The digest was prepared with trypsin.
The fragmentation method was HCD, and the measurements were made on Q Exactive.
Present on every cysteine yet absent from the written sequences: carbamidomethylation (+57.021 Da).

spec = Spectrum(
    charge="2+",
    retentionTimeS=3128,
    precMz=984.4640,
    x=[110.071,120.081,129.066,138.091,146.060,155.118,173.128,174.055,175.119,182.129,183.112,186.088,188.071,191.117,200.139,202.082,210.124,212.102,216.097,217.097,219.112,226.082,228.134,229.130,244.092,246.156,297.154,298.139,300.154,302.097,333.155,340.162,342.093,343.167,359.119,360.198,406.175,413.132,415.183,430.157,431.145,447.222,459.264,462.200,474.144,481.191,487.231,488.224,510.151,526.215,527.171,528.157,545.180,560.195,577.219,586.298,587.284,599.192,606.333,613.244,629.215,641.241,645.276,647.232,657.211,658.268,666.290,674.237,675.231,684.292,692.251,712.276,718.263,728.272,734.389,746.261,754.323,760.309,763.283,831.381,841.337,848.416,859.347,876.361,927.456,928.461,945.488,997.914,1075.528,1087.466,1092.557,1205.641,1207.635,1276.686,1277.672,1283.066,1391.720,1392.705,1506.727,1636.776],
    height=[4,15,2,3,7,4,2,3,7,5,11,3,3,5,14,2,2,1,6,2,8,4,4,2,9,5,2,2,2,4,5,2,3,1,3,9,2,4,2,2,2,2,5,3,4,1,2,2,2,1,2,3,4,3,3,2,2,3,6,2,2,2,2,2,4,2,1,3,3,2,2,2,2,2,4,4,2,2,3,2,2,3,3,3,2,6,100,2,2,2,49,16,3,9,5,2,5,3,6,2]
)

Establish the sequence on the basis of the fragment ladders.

The precursor is at m/z 984.4640, its charge is 2+, and its neutral mass is 1966.913 Da.

y ladder, starting at 19.018 for water plus a proton, read from the C-terminus:
y1 175.119: +156.101 = R
y2 246.156: +71.037 = A
y3 360.198: +114.042 = N
y4 459.264: +99.066 = V
y5 606.333: +147.069 = F
y6 734.389: +128.056 = Q
y8 945.488: +211.099 = possibly N + P (order not shown)
y9 1092.557: +147.069 = F
y10 1205.641: +113.084 = L/I
y11 1276.686: +71.045 = A
y12 1391.720: +115.034 = D
y13 1506.727: +115.007 = D
Last y -> MH+ (whole peptide): 461.19 = an unresolved gap

The b series goes from the N-terminus, and its starting value is a proton (1.007):
b2 219.112: +218.105 = possibly A + F (order not shown)
b3 333.155: +114.043 = N
b4 462.200: +129.045 = E
b5 577.219: +115.019 = D
b6 692.251: +115.032 = D
b7 763.283: +71.032 = A
b8 876.361: +113.078 = L/I

Reading, N- to C-terminus: <gap 218.105>NEDDALF<gap 211.099>QFVNAR (unresolved stretches are given as masses). Mass does not tell L from I, so L stands for either.

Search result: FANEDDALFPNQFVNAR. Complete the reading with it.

218.105 Da is FA, whose residues add up to 218.106.
211.099 Da is PN, whose residues add up to 211.096.
Whole peptide: calculated 1966.917 Da, measured 1966.913.

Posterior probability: 99%
Peak labels: 175.119 = y1, 246.156 = y2, 360.198 = y3, 459.264 = y4, 606.333 = y5, 734.389 = y6, 945.488 = y8, 1092.557 = y9, 1205.641 = y10, 1276.686 = y11, 1391.720 = y12, 1506.727 = y13, 219.112 = b2, 333.155 = b3, 462.200 = b4, 577.219 = b5, 692.251 = b6, 763.283 = b7, 876.361 = b8, 229.130 = y2-17, 343.167 = y3-17, 928.461 = y8-17, 1075.528 = y9-17, 560.195 = b5-17, 674.237 = b6-18, 675.231 = b6-17, 746.261 = b7-17, 859.347 = b8-17, 191.117 = a2, 186.088 = internal AN, 212.102 = internal PN, 216.097 = internal NE-28, 226.082 = internal NE-18, 244.092 = internal NE, 300.154 = internal DAL, 302.097 = internal DDA, 340.162 = internal PNQ, 359.119 = internal NED, 415.183 = internal DDAL, 430.157 = internal ANED, 447.222 = internal DALF, 474.144 = internal NEDD, 487.231 = internal FPNQ, 586.298 = internal PNQFV, 120.081 = F immonium